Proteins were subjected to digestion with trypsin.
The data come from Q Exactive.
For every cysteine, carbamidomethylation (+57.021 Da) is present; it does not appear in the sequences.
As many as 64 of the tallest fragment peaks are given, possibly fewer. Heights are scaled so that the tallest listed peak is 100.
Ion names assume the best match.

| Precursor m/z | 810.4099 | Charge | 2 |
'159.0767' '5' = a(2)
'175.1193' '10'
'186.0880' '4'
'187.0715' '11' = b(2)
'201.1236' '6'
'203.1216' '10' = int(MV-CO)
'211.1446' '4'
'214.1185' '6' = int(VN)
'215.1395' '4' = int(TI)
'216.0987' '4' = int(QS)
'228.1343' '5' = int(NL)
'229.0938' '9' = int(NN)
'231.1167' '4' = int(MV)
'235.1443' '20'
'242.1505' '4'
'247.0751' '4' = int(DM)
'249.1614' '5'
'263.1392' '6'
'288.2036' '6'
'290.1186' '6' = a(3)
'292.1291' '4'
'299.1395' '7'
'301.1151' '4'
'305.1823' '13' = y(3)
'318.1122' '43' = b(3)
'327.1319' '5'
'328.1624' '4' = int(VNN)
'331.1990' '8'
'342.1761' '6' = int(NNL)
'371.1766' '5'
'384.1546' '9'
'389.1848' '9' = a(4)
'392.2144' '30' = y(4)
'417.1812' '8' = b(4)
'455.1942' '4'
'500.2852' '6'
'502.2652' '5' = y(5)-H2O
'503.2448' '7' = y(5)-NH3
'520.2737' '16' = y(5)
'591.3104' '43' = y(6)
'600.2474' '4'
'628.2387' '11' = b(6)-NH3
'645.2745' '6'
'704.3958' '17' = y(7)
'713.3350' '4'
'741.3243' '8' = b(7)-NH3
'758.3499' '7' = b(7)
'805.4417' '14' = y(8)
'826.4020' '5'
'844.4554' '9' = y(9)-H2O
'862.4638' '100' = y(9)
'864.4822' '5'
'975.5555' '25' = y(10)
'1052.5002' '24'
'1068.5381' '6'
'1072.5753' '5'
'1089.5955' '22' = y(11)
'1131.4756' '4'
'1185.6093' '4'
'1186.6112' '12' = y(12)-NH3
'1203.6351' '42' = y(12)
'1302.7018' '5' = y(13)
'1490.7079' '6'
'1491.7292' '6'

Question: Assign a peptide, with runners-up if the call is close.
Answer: ADMVNNLGTIAQSGTK (99%)

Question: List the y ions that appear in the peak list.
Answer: y3, y4, y5, y6, y7, y8, y9, y10, y11, y12 and y13.

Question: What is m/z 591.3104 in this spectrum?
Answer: m/z: 591.3104 | Ion: y(6) | Description: the last 6 residues (AQSGTK), charge 1+